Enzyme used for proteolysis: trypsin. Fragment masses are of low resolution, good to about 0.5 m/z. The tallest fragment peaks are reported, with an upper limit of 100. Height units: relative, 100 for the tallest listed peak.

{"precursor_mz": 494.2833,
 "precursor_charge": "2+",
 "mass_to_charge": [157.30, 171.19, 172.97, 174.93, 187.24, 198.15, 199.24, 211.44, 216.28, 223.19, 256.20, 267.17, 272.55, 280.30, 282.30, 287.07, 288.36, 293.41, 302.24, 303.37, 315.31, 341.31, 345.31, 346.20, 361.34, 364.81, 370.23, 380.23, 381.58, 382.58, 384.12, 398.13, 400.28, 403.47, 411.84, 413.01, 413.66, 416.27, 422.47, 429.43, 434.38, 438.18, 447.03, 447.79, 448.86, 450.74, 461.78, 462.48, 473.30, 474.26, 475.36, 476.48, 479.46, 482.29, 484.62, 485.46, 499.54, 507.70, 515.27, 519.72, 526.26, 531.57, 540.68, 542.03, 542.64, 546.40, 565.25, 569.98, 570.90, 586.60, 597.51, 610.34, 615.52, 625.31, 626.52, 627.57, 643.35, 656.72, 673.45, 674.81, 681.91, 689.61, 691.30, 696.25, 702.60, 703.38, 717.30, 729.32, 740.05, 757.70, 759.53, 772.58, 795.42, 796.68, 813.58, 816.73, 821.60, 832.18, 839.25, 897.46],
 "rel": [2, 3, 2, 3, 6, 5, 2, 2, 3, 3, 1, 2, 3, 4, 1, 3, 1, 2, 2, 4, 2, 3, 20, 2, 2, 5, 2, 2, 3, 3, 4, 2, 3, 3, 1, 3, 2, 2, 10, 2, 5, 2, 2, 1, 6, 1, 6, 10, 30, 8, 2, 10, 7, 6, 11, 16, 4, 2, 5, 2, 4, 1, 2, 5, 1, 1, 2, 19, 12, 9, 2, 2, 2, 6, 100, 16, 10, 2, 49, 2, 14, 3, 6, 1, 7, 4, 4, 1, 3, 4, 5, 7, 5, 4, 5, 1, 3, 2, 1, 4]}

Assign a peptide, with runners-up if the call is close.
GSAVSIQGLR
Confidence: 0.99

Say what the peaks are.
673.45 y6
473.30 y4
345.31 y3
485.46 prec-H2O(2+)
643.35 b7
422.47 y8(2+)
586.60 y5
474.26 y4 13C
772.58 y7
625.31 b7-H2O
198.15 b3-H2O
813.58 b9
795.42 b9-H2O
515.27 b6
216.28 b3
315.31 b4

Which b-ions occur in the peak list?
b3, b4, b6, b7 and b9.